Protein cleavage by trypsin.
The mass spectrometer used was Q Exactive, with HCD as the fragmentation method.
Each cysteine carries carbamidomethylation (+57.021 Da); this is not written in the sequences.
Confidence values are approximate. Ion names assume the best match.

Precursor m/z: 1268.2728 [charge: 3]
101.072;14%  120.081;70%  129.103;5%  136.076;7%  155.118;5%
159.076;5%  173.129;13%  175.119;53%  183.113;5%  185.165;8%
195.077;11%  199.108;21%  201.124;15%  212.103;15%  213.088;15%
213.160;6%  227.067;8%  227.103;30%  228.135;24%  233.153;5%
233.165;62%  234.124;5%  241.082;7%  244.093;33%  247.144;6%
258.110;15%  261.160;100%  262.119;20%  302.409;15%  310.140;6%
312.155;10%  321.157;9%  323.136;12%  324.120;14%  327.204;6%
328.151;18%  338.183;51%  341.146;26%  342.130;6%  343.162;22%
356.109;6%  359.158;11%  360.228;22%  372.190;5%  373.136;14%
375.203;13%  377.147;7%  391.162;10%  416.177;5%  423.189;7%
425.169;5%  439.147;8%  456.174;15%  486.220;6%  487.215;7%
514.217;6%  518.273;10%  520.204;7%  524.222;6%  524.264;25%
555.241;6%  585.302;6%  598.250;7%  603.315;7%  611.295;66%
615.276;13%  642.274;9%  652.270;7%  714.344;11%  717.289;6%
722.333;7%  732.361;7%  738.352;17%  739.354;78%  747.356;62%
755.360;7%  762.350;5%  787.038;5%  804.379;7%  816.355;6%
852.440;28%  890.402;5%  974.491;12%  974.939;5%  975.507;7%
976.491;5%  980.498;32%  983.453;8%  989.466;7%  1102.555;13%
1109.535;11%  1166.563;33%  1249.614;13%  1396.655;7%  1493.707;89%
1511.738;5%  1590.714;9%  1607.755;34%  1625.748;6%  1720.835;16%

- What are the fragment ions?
  175.119 is y1 +R, 338.183 is y2 +Y, 524.264 is y3 +W, 611.295 is y4 +S, 739.354 is y5 +Q, 852.440 is y6 +I, 980.498 is y7 +Q, 1109.535 is y8 +E, 1166.563 is y9 +G, 1396.655 is y11 +ET, 1493.707 is y12 +P, 747.356 is y12^2+, 1607.755 is y13 +N, 804.379 is y13^2+, 1720.835 is y14 +I, 261.160 is b2 +LF, 360.228 is b3 +V, 603.315 is b5 +QD, 732.361 is b6 +E, 974.491 is b7 +K[GG], 1102.555 is b9 +GA, 1249.614 is b10 +F, 321.157 is y2-NH3, 722.333 is y5-NH3, 738.352 is y12-H2O^2+, 1590.714 is y13-NH3, 585.302 is b5-H2O, 714.344 is b6-H2O, 983.453 is b16-H2O^2+, 233.165 is a2, 159.076 is int. TG, 173.129 is int. TV-CO, 183.113 is int. TV-H2O, 185.165 is int. VI-CO, 199.108 is int. PE-CO, 201.124 is int. TV, 212.103 is int. NP, 213.160 is int. VI, 227.103 is int. PE, 228.135 is int. VQ, 234.124 is int. FN-CO, 244.093 is int. QD, 247.144 is int. FV, 258.110 is int. QE, 262.119 is int. FN, 310.140 is int. PET-H2O, 323.136 is int. NPE-H2O, 327.204 is int. VIN, 328.151 is int. PET, 341.146 is int. NPE, 343.162 is int. VQD, 359.158 is int. QET, 372.190 is int. EK[GG], 373.136 is int. QDE, 375.203 is int. FVQ, 377.147 is int. NFD, 391.162 is int. FDQ, 416.177 is int. TGEQ, 487.215 is int. DEK[GG], 514.217 is int. PETGE, 518.273 is int. K[GG]GAF, 520.204 is int. FDQE, 615.276 is int. QDEK[GG], 642.274 is int. PETGEQ, 101.072 is imm. Q, 120.081 is imm. F, 136.076 is imm. Y

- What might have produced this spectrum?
    LFVQDEK[GG]GAFNFDQETVINPETGEQIQSWYR, 99%

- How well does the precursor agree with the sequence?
  The theoretical value, m/z 1268.2710, yields a relative error of +1.4 ppm.

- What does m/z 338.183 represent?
  What appears at m/z 338.183 is y2, namely the last 2 residues (YR), charge 1+.

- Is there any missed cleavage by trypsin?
  None.

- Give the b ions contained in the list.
  b2, b3, b5, b6, b7, b9 and b10.